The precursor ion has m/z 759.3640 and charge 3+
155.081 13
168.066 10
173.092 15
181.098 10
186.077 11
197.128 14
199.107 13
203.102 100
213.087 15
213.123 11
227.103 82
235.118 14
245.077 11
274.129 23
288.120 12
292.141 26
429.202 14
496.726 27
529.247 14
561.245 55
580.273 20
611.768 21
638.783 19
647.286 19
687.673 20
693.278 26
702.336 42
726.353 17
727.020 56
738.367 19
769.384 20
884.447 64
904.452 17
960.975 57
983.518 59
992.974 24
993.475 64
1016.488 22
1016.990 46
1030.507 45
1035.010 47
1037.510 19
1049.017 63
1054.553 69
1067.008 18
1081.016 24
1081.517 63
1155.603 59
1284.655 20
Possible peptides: {"GPHSM[Oxidation]RYFETAVSRPGLEEP": 0.90}
Modified residues: oxidation on M5 | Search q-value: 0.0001 | Protein match: H-2 class I histocompatibility antigen, D-B alpha chain (H2-D1, P01899) | Order not shown by the fragments: G1-P2, S4-F8, S13-E18
What each peak is:
- b2, 155.08
- int(TA), 173.09
- y2-H2O, 227.10
- int(PH), 235.12
- b3-H2O, 274.13
- b3, 292.14
- b8^2, 496.73
- b9^2, 561.25
- b10^2, 611.77
- b11^2, 647.29
- y8, 884.45
- y17-CH4SO^2, 960.98
- y9, 983.52
- y17^2, 992.97
- b18^2, 1016.49
- b18^2 13C, 1016.99
- y10, 1054.55
- b19^2, 1081.02
- y11, 1155.60
- y12, 1284.66

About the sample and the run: Enzyme: none (no digestion step). MS used: Q Exactive.